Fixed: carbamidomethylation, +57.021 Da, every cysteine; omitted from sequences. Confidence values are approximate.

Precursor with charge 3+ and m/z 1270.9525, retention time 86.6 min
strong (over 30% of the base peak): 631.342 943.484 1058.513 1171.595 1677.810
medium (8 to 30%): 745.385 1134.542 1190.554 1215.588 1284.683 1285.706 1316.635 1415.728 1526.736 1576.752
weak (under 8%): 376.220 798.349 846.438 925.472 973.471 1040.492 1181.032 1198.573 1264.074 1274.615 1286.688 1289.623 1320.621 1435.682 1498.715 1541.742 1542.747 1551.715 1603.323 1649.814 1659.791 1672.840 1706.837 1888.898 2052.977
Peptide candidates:
1. FGVFNYSPFRTPYTPNSQYQMLLDPTNPSAGTAK as its M+1 isotope: 0.50
2. FGVFNYSPFRTPYTPNSQ[Deamidated]YQMLLDPTNPSAGTAK: 0.25
3. FGVFNYSPFRTPYTPN[Deamidated]SQYQMLLDPTNPSAGTAK: 0.10
Protein: MYND-type zinc finger-containing chromatin reader ZMYND8 (ZMYND8, Q9ULU4)
Location: 357-390
Observed mass: 3809.836 Da (M+1 peak)
What each peak is (first sequence): 376.220 [y4], 631.342 [y7], 745.385 [y8], 798.349 [b7-NH3], 846.438 [y9], 925.472 [y10-H2O], 943.484 [y10], 1040.492 [y11-H2O], 1058.513 [y11], 1171.595 [y12], 1190.554 [y22-NH3++], 1198.573 [b10-NH3], 1215.588 [b10], 1284.683 [y13], 1289.623 [y24-NH3++], 1316.635 [b11], 1415.728 [y14], 1526.736 [y15-NH3], 1541.742 [y28++], 1576.752 [b13], 1649.814 [a14], 1659.791 [b14-H2O], 1677.810 [b14], 1706.837 [y16], 1888.898 [b16]

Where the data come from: Source organism: Homo sapiens. Experimental condition: strain: U2OS; treatment: hydroxyurea; time: 2 h; extract: His10-SUMO-2 conjugate purification (denaturing). Proteins were proteolysed with trypsin. Precursor fragmentation: HCD.